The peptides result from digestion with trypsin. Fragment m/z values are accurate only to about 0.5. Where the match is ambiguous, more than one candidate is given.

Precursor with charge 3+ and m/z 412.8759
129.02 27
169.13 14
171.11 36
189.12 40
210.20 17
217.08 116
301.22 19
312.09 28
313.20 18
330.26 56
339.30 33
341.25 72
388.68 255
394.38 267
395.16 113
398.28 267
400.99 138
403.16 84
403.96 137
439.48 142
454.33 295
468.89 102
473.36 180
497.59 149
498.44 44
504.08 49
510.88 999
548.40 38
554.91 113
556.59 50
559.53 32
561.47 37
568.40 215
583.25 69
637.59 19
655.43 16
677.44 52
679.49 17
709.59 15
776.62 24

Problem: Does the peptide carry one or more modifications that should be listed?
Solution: No reportable modification.

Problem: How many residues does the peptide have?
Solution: It has 11 residues.

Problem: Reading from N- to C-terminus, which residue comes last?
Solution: K = lysine.

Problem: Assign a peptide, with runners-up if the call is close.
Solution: {"TDLMVEESKGK": "99%"}

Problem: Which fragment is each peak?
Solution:
m/z 510.88: y9++
m/z 454.33: y8++
m/z 388.68: y7++
m/z 568.40: y10++
m/z 400.99: b7-H2O++
m/z 217.08: b2+
m/z 341.25: y9+++
m/z 330.26: b3+
m/z 677.44: y6+
m/z 189.12: a2+
m/z 548.40: y5+
m/z 339.30: y6++
m/z 559.53: y10-H2O++
m/z 312.09: b3-H2O+
m/z 776.62: y7+

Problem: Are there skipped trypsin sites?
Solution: 1 missed: after K9.